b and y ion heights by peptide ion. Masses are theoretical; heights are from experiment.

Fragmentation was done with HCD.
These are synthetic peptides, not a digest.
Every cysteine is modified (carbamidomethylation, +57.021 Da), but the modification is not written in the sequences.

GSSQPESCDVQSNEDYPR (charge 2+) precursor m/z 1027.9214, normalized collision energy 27
145.0608:4 b(2)
272.1717:20 y(2)
360.1514:9 b(4)
435.2350:12 y(3)
457.2041:1 b(5)
550.2620:4 y(4)
586.2467:5 b(6)
673.2787:3 b(7)
679.3046:4 y(5)
735.3017:2 y(12)²⁺
793.3475:5 y(6)
833.3094:3 b(8)
848.3494:100 y(14)²⁺
880.3795:19 y(7)
912.3787:6 y(15)²⁺
948.3364:3 b(9)
955.8947:5 y(16)²⁺
1008.4381:20 y(8)
1047.4048:7 b(10)
1107.5065:5 y(9)
1175.4634:5 b(11)
1222.5334:8 y(10)
1262.4954:2 b(12)
1382.5641:6 y(11)
1469.5962:7 y(12)
1620.6078:2 b(15)
1695.6915:8 y(14)

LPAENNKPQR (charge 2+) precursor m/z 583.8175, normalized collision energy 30
175.1190:5 y(1)
211.1441:8 b(2)
282.1812:3 b(3)
400.2303:19 y(3)
411.2238:3 b(4)
443.2305:4 y(7)²⁺
478.7491:11 y(8)²⁺
527.2755:100 y(9)²⁺
639.3097:3 b(6)
642.3682:2 y(5)
756.4111:10 y(6)
767.4046:5 b(7)
885.4537:8 y(7)
956.4908:21 y(8)
1053.5436:5 y(9)

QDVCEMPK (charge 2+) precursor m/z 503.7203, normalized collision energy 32
147.1128:16 y(1)
244.0928:11 b(2)
244.1656:100 y(2)
332.6433:11 y(5)²⁺
343.1612:7 b(3)
375.2061:25 y(3)
382.1775:7 y(6)²⁺
504.2487:25 y(4)
632.2344:1 b(5)
664.2793:60 y(5)
763.3477:23 y(6)
860.3277:2 b(7)
878.3746:10 y(7)

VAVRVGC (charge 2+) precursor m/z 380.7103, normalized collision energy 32
171.1128:11 b(2)
179.0485:12 y(1)
236.0699:10 y(2)
426.2823:6 b(4)
491.2395:11 y(4)
590.3079:81 y(5)
661.3450:100 y(6)

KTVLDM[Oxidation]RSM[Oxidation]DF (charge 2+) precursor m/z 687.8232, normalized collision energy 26
166.0863:9 y(1)
230.1499:24 b(2)
281.1132:4 y(2)
329.2183:15 b(3)
442.3024:21 b(4)
515.1806:4 y(4)
547.7703:20 b(9)²⁺
557.3293:45 b(5)
605.2838:100 b(10)²⁺
671.2817:7 y(5)
818.3171:54 y(6)
933.3441:35 y(7)
947.4979:5 b(8)
1046.4281:38 y(8)
1145.4966:36 y(9)
1246.5442:36 y(10)

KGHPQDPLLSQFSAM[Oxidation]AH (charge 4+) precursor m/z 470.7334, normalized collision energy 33
156.0768:100 y(1)
186.1237:1 b(2)
210.6213:1 b(4)²⁺
227.1139:24 y(2)
266.6129:4 y(5)²⁺
323.1826:13 b(3)
332.1641:13 b(6)²⁺
340.1471:4 y(6)²⁺
358.5294:1 b(10)³⁺
374.1493:13 y(3)
380.6905:35 b(7)²⁺
420.2354:1 b(4)
437.2325:66 b(8)²⁺
445.1864:20 y(4)
493.7745:28 b(9)²⁺
532.2184:44 y(5)
537.2905:8 b(10)²⁺
548.2939:4 b(5)
601.3198:3 b(11)²⁺
663.3209:19 b(6)
679.2868:20 y(6)
760.3737:7 b(7)
873.4577:18 b(8)
986.5418:3 b(9)
1073.5739:1 b(10)

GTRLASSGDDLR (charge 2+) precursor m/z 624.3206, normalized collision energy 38
159.0764:4 b(2)
175.1190:18 y(1)
288.2030:100 y(2)
315.1775:7 b(3)
403.2299:10 y(3)
428.2616:1 b(4)
499.2987:2 b(5)
575.2784:2 y(5)
586.3307:2 b(6)
662.3104:3 y(6)
673.3628:1 b(7)
730.3842:2 b(8)
749.3424:8 y(7)
820.3795:11 y(8)
845.4112:16 b(9)
933.4636:8 y(9)
960.4381:57 b(10)
1073.5222:2 b(11)